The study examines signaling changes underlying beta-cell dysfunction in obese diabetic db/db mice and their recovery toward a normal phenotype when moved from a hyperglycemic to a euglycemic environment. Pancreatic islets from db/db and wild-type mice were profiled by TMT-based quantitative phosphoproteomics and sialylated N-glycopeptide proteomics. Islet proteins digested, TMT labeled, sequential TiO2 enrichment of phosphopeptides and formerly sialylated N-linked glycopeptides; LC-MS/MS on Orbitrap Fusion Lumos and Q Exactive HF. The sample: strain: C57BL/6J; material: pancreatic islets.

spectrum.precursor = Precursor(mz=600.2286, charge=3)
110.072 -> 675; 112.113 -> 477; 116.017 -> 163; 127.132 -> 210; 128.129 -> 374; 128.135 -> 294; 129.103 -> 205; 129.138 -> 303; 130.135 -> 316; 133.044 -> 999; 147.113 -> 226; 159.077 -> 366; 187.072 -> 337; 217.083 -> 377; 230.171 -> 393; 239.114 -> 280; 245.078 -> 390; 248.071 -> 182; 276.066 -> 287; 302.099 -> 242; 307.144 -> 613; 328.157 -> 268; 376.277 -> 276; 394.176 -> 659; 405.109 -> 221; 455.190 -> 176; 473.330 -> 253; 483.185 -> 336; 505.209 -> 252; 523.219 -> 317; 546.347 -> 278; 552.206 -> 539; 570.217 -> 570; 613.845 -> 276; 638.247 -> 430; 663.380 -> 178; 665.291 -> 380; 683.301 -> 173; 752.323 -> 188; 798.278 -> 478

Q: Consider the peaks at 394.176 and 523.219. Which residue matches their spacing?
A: A difference of 129.043 is observed; it matches glutamate (E), residue mass 129.043.

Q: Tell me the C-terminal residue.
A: Lysine (K).

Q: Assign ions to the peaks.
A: y1 +K (147.11), y2 +C(+57.02) (307.14), y3 +S (394.18), y4 +E (523.22), y5 +D (638.25), y6 +C(+57.02) (798.28), b2 +N(+0.98)E (245.08), b4 +TH (483.19), b5 +S (570.22), b6 +I (683.30), y1-H2O (129.10), y4-H2O (505.21), b5-H2O (552.21), b6-H2O (665.29), a2 (217.08), a4 (455.19), int(SA) (159.08), int(TH) (239.11), int(C(+57.02)S) (248.07), int(C(+57.02)D) (276.07), int(C(+57.02)DE) (405.11), H immonium (110.07), C(cam) immonium (133.04)

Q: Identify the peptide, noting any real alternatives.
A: {"N(+0.98)ETHSIC(+57.02)SAC(+57.02)DESC(+57.02)K": "99%"}

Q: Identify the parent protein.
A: Protein disulfide isomerase Creld2 (Creld2, Q9CYA0), residues 188 to 202.

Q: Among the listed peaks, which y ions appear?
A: y1, y2, y3, y4, y5 and y6.